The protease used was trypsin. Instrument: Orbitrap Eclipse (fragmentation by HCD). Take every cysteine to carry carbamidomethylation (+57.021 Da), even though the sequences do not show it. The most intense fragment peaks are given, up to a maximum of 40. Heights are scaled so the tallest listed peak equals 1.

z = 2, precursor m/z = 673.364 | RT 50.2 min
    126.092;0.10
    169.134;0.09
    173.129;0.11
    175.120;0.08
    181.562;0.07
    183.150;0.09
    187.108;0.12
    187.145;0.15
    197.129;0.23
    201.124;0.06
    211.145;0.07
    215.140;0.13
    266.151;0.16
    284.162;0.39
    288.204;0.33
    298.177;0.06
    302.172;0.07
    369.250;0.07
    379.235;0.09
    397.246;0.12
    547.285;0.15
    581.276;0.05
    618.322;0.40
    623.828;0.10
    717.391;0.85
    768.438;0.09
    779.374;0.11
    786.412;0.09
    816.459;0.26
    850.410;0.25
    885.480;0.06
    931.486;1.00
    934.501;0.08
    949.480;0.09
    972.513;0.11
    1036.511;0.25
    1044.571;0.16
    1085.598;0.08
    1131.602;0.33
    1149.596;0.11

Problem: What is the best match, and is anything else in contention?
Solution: VPLSVATELM[+15.9949]NR, probability 99%

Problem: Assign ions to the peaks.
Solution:
y1	175.120
y6	779.374
y7	850.410
y8	949.480
y9	1036.511
y10	1149.596
y11++	623.828
b2	197.129
b4	397.246
y7-CH4SO	786.412
y8-CH4SO	885.480
y9-CH4SO	972.513
y10-CH4SO	1085.598
b4-H2O	379.235
a2	169.134
a4	369.250
int. PLS	298.177

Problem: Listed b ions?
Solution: b2 and b4.

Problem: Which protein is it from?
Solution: Signal recognition particle subunit SRP72 (SRP72, P38688), residues 165 to 176.

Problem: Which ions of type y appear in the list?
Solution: y1, y6, y7, y8, y9, y10 and y11.

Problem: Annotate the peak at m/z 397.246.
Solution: The ion b4 accounts for m/z 397.246: the first 4 residues (VPLS), charge 1+.